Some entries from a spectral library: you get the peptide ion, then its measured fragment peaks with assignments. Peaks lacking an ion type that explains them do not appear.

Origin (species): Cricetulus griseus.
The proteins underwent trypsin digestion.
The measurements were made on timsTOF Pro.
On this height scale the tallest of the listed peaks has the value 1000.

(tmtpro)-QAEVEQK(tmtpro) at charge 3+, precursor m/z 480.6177
BEGIN PEAKS
433.2710 -- 1000 b1
633.3500 -- 946 b3
504.3080 -- 588 b2
451.3190 -- 290 y1
605.3640 -- 254 a3
579.3730 -- 235 y2
405.2770 -- 173 a1
476.3200 -- 134 a2
732.4120 -- 62 b4
690.4100 -- 56 y3-H2O
615.3340 -- 49 b3-H2O
487.2850 -- 45 b2-NH3
END PEAKS
Confidence: confident, 99%

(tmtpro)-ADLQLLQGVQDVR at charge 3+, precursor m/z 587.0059
BEGIN PEAKS
257.1600 -- 1000 y2-NH3
491.2800 -- 972 b2
732.4220 -- 736 b4
604.3630 -- 553 b3
801.4200 -- 502 y7
673.3610 -- 347 y6
704.4230 -- 240 a4
175.1190 -- 218 y1
784.4030 -- 207 y7-NH3
274.1890 -- 161 y2
914.5050 -- 147 y8
845.5100 -- 146 b5
517.2820 -- 107 y4
157.1090 -- 80 y1-H2O
376.2590 -- 76 b1
1027.5980 -- 64 y9
715.3990 -- 49 b4-NH3
389.2110 -- 44 y3
500.2500 -- 35 y4-NH3
END PEAKS
Confidence: confident, 99%

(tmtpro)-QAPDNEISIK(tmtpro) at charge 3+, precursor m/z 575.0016
BEGIN PEAKS
504.3100 -- 1000 b2
433.2740 -- 645 b1
716.3880 -- 598 b4
651.4350 -- 572 y3
451.3200 -- 521 y1
959.4780 -- 324 b6
830.4320 -- 324 b5
476.3160 -- 189 a2
564.4020 -- 181 y2
405.2810 -- 169 a1
305.2160 -- 105 tag ion
764.5250 -- 77 y4
802.4430 -- 64 a5
327.1310 -- 57 internal PDN
487.2830 -- 52 b2-NH3
931.4810 -- 44 a6
633.4220 -- 44 y3-H2O
699.3590 -- 35 b4-NH3
END PEAKS
Confidence: confident, 99%

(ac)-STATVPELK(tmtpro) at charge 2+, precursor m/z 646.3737
BEGIN PEAKS
790.4970 -- 1000 y4
385.1710 -- 285 b4-H2O
564.4030 -- 215 y2
213.0870 -- 150 b2-H2O
693.4490 -- 143 y3
302.1370 -- 108 b3
451.3180 -- 108 y1
484.2410 -- 90 b5-H2O
403.1850 -- 75 b4
284.1240 -- 23 b3-H2O
675.4320 -- 21 y3-H2O
END PEAKS
Confidence: confident, 99%